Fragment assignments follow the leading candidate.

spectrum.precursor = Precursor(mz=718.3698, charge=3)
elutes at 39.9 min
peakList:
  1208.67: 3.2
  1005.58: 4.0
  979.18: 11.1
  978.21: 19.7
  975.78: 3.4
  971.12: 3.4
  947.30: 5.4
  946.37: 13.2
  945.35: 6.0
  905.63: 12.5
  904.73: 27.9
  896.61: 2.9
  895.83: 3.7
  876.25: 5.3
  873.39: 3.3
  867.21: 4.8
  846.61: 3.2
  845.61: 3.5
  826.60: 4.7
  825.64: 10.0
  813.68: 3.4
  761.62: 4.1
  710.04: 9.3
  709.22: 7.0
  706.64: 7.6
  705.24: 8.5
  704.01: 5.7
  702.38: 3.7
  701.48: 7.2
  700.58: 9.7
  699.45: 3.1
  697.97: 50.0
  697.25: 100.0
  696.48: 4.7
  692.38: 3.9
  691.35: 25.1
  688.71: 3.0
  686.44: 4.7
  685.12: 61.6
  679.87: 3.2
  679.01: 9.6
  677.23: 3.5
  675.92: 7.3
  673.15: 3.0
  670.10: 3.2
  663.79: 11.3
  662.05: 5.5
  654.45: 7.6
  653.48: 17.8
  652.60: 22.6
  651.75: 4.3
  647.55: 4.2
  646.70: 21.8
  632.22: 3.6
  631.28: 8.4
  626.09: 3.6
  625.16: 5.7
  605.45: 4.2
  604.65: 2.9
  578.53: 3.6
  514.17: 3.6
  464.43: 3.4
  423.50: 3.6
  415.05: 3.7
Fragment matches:
y_18+++ 652.60
y_19-H2O+++ or y_19-NH3+++ 679.01
y_19+++ 685.12
y_13++ 705.24
b_13-H2O++ 710.04
y_14++ 761.62
y_15++ 825.64
y_8 845.61
y_17++ 904.73
b_9 945.35
y_18++ 978.21
y_11 1208.67
Best candidate: TPM(ox)GTQITVYAEKPGM(ox)VIGK (prob. 99%)
Explained intensity: 29%
Cleavages seen: 8 of 19
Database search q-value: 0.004
Precursor neutral mass: 2152.088 Da

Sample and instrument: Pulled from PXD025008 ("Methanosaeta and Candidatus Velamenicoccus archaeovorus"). The sample: run type: fraction series; organism: Methanosaeta and Candidatus Velamenicoccus archaeovorus (enrichment culture); material: cells; medium: methanogenic medium with limonene as carbon source; fraction: gel slice 10. Protease used: trypsin. Acquisition details: instrument LTQ Orbitrap Velos, fragmentation CID. Fragment m/z values are accurate only to about 0.5.